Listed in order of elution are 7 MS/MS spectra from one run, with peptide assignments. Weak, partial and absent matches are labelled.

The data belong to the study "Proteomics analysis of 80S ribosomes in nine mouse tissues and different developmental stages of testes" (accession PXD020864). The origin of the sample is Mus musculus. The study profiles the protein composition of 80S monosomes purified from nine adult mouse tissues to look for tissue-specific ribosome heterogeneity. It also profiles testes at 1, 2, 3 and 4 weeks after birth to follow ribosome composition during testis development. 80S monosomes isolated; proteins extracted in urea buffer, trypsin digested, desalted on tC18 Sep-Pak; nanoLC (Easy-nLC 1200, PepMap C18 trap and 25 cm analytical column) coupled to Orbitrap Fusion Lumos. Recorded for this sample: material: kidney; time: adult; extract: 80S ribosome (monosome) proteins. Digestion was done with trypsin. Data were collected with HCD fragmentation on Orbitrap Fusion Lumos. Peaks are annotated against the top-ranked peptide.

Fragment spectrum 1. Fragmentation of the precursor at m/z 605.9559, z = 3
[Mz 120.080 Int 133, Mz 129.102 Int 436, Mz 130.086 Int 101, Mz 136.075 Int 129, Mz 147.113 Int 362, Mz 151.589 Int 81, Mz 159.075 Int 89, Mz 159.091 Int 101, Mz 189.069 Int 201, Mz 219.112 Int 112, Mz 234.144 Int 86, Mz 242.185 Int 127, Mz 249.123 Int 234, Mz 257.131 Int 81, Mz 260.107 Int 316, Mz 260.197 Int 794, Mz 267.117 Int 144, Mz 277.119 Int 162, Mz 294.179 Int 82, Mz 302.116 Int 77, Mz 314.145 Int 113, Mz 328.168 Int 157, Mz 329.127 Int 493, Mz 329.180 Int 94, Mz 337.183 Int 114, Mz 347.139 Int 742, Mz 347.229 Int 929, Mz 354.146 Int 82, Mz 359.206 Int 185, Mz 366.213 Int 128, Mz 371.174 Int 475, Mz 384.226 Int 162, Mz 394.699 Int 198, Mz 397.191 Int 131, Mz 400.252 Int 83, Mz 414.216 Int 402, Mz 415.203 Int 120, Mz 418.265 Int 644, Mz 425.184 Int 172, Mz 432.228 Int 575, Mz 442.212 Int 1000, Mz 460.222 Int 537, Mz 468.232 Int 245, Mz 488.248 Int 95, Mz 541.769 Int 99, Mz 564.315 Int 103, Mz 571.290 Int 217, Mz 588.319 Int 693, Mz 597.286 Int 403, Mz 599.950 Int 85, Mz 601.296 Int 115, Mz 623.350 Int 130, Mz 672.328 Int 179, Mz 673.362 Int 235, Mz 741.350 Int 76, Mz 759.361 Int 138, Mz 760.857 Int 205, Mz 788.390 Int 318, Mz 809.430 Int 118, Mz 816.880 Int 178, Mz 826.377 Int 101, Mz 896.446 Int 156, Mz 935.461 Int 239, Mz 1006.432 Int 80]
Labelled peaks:
147.113	y(1) +K
234.144	y(2) +S
623.350	y(5) +NKF
809.430	y(6) +W
601.296	b(5)
672.328	b(6) +A
759.361	b(7) +S
1006.432	b(9) +C(cam)S
129.102	y(1)-H2O
130.086	y(1)-NH3
249.123	b(4)-NH3++
741.350	b(7)-H2O
371.174	b(7)-H2O++
599.950	p-NH3+++
120.080	F immonium
159.091	W immonium
Plausible peptides:
#1 IRDESASC(cam)SWNKFSK with an M+1 precursor (prob. 99%)
Chemical formula: C77H119N23O26S; Measured neutral mass: 1814.846 Da (M+1 peak); Residues whose order the peaks leave open: I1-S5, C8-S9, N11-F13

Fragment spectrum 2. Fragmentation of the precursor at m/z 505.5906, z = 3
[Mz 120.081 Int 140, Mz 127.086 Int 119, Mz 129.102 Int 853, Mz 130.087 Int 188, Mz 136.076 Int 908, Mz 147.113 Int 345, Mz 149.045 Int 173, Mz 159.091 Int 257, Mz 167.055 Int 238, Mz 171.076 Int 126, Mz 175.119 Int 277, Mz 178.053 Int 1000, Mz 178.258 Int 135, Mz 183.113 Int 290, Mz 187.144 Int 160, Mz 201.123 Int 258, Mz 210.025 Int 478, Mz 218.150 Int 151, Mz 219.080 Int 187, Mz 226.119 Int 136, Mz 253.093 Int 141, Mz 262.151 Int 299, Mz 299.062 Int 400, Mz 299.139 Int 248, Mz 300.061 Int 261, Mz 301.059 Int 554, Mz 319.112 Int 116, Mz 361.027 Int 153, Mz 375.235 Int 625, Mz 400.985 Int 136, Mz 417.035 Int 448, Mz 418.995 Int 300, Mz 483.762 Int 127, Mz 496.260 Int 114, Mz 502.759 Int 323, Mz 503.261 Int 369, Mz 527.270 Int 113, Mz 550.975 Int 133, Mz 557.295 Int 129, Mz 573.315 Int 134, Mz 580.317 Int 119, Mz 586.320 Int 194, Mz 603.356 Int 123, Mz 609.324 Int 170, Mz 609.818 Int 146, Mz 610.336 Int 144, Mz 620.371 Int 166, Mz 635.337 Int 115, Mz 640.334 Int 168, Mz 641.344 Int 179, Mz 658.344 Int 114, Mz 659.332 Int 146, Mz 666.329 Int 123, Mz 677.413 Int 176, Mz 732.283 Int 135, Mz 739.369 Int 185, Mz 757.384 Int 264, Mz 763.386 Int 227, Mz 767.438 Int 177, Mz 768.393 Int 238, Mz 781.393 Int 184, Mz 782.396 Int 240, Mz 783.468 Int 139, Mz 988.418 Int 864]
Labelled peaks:
175.119	y(1) +R
262.151	y(2) +S
375.235	y(3) +I
603.356	y(5) +GK(carb)
586.320	y(5)-NH3
299.139	a(2)
136.076	Y immonium
Plausible peptides:
#1 YYKVDENGK(carb)ISR (prob. 40%)
Measured neutral mass: 1513.750 Da

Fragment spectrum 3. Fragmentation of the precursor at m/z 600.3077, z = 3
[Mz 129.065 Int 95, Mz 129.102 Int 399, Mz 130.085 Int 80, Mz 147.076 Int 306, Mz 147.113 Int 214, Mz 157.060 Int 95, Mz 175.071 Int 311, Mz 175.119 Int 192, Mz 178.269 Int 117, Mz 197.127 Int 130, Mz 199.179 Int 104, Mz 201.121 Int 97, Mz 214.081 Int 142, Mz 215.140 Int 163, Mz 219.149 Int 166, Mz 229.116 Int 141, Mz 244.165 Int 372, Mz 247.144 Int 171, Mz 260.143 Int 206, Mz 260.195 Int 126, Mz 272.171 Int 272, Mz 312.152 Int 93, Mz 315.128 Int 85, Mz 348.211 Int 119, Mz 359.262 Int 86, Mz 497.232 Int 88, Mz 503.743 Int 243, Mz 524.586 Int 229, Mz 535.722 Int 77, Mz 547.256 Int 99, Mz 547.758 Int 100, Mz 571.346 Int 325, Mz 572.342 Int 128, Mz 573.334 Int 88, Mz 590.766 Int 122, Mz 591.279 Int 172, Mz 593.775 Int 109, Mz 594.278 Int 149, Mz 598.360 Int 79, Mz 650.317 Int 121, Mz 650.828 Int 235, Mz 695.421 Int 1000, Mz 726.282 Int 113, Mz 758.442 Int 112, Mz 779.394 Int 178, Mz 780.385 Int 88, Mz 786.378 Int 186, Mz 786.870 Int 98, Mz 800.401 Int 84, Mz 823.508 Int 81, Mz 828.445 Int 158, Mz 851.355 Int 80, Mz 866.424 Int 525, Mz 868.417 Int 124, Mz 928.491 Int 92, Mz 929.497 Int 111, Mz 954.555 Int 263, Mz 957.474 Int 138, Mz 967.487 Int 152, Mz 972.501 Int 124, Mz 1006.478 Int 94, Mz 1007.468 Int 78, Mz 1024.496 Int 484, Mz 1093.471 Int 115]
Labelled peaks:
175.119	y(1) +R
851.355	y(7)
1093.471	y(9) +IE
786.378	y(13)++
524.586	y(13)+++
199.179	a(2)
Plausible peptides:
#1 LIHNVKIEDDSDMIR with an M+1 precursor (prob. 40%)
#2 KAEEDWTGAGRGPIPSK (prob. 10%)
#3 LIHN(deam)VKIEDDSDMIR (prob. 5%)
Measured neutral mass: 1797.901 Da (M+1 peak)

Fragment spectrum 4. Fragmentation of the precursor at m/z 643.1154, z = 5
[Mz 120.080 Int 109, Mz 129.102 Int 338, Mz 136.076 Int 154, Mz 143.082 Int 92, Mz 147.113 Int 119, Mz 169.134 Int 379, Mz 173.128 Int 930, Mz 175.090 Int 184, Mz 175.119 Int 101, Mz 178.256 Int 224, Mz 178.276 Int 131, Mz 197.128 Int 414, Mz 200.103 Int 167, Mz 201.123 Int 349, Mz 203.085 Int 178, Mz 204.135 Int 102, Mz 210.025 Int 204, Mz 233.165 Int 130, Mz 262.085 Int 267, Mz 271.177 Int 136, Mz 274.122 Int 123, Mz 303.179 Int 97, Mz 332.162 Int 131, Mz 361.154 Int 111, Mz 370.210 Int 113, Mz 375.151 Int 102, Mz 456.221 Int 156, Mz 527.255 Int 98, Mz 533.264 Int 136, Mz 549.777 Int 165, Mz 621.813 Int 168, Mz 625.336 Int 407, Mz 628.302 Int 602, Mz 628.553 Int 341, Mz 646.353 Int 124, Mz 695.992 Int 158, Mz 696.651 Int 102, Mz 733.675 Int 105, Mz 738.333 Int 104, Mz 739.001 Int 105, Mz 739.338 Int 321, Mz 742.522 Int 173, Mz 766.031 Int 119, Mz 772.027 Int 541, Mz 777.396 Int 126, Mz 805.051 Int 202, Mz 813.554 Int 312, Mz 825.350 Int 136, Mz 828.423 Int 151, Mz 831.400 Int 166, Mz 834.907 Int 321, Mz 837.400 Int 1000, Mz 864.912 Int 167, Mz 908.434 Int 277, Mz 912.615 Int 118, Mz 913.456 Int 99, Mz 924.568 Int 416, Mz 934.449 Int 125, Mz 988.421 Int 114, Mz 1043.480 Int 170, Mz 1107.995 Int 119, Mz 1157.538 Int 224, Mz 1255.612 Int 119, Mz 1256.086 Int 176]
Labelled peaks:
147.113	y(1) +K
204.135	y(2) +G
549.777	y(9)++
864.912	y(15)++
1043.480	y(18)++ +GYH
695.992	y(18)+++
1107.995	y(19)++ +E
739.001	y(19)+++
1157.538	y(20)++ +V
772.027	y(20)+++
805.051	y(21)+++ +V
1255.612	y(22)++ +P
837.400	y(22)+++
201.123	b(2) +SI
332.162	b(3) +M
129.102	y(1)-H2O
173.128	a(2)
200.103	internal-AAG
274.122	internal-MAA
136.076	Y immonium
739.338	y(19)+++ isotope
Plausible peptides:
#1 SIMAAAGVPVVEGYHGKDQSDQC(cam)LREHAGK with an M+1 precursor (prob. 90%)
Chemical formula: C135H216N42O45S2; Measured neutral mass: 3210.541 Da (M+1 peak); Residues whose order the peaks leave open: S1-I2, A4-V8, G13-H15, G16-D21, Q22-A28

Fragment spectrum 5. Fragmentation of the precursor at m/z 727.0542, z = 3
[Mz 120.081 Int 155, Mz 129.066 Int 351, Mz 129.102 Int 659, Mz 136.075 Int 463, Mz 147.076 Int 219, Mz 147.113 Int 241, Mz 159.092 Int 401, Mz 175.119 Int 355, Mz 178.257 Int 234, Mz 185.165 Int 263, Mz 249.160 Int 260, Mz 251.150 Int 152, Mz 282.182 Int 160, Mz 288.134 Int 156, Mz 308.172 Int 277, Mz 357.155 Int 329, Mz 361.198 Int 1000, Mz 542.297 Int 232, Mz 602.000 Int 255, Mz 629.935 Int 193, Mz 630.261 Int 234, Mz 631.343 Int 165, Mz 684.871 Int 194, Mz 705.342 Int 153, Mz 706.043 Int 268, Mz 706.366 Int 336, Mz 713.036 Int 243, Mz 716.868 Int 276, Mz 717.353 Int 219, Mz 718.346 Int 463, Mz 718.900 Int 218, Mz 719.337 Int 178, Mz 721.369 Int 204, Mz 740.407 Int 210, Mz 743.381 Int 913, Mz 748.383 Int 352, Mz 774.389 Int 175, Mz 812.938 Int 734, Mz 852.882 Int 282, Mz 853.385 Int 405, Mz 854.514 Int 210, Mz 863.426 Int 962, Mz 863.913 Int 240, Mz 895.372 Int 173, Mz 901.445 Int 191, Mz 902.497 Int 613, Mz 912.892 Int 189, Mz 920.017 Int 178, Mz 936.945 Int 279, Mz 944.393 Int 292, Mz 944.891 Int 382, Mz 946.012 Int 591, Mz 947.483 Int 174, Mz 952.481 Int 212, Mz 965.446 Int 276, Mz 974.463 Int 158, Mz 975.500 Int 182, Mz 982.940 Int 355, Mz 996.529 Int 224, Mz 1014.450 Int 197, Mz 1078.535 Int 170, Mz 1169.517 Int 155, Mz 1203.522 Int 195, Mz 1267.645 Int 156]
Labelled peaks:
175.119	y(1) +R
361.198	y(2) +W
743.381	y(6)
740.407	y(12)++
902.497	y(15)++ +PQV
602.000	y(15)+++
946.012	y(16)++ +S
996.529	y(17)++ +T
288.134	b(2) +WT
357.155	b(3)-H2O
159.092	W immonium
Plausible peptides:
#1 WTSPQVIKETHKPLGDWR with an M+1 precursor (prob. 90%)
Chemical formula: C100H152N28O27; Measured neutral mass: 2178.141 Da (M+1 peak); Residues whose order the peaks leave open: P4-V6, I7-K12, P13-D16

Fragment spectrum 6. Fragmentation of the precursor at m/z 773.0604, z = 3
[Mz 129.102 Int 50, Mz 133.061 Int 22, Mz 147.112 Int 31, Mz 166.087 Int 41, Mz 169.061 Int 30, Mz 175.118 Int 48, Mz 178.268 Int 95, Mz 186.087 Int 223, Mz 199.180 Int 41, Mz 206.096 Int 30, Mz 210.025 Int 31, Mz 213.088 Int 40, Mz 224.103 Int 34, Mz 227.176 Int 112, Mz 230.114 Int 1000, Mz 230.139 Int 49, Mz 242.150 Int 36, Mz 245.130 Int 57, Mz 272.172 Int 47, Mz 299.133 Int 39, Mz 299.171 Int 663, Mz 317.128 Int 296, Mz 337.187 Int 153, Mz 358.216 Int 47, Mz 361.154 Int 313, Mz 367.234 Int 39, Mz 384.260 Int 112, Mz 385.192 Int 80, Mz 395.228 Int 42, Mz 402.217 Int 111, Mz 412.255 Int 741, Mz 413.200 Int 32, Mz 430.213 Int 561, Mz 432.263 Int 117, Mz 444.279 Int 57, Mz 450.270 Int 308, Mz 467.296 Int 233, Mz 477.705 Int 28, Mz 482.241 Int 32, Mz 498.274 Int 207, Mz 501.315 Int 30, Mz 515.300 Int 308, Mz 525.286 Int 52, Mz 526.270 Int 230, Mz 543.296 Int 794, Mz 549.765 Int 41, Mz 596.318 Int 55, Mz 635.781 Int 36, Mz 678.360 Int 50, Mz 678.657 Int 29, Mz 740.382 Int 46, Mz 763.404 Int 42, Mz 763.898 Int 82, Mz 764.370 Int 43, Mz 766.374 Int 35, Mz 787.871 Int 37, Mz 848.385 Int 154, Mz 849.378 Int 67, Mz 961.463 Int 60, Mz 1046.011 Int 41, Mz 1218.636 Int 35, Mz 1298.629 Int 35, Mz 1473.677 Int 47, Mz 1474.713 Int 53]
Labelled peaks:
175.118	y(1) +R
848.385	y(7)
961.463	y(8) +L
549.765	y(9)++ +H
1473.677	y(12) +PFM
787.871	y(13)++ +T
227.176	b(2) +LL
1218.636	b(11)
678.360	b(12)++ +H
763.404	b(14)++ +LG
199.180	a(2)
763.898	b(14)++ isotope
Plausible peptides:
#1 LLALGHHTPFMHLGMAHNYR with an M+1 precursor (prob. 90%)
Chemical formula: C105H158N32O24S2; Measured neutral mass: 2316.159 Da (M+1 peak); Residues whose order the peaks leave open: A3-H7, P9-M11, M15-Y19

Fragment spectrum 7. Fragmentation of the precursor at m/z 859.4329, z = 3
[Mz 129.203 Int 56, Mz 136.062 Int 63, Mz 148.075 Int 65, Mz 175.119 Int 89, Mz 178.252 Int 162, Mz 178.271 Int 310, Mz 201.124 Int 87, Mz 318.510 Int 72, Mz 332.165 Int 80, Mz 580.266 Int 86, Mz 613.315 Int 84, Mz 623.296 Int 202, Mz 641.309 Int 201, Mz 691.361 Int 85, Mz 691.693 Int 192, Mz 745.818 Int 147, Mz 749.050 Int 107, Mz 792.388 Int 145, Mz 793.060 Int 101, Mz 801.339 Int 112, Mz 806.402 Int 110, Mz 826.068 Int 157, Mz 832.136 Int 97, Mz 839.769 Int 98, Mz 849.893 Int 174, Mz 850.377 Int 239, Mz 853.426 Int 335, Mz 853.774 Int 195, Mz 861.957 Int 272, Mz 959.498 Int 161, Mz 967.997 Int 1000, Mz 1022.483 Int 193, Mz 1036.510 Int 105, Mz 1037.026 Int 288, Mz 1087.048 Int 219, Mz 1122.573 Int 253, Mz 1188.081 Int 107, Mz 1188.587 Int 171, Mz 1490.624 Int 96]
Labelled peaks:
175.119	y(1) +R
853.426	y(9)
861.957	y(17)++
967.997	y(19)++ +PD
1036.510	y(20)++ +H
1087.048	y(21)++ +T
1122.573	y(22)++ +A
1188.081	y(23)++ +M
201.124	b(2) +VT
332.165	b(3) +M
641.309	b(6) +ATH
1037.026	b(20)++
623.296	b(6)-H2O
959.498	b(19)-H2O++
613.315	a(6)
1188.587	y(23)++ isotope
Plausible peptides:
#1 VTMATHPDGFRLEGPLAAAHSSGPR with an M+1 precursor (prob. 90%)
Chemical formula: C111H175N35O34S; Measured neutral mass: 2575.277 Da (M+1 peak); Residues whose order the peaks leave open: V1-T2, P7-D8, G9-L16, A17-H20, S21-P24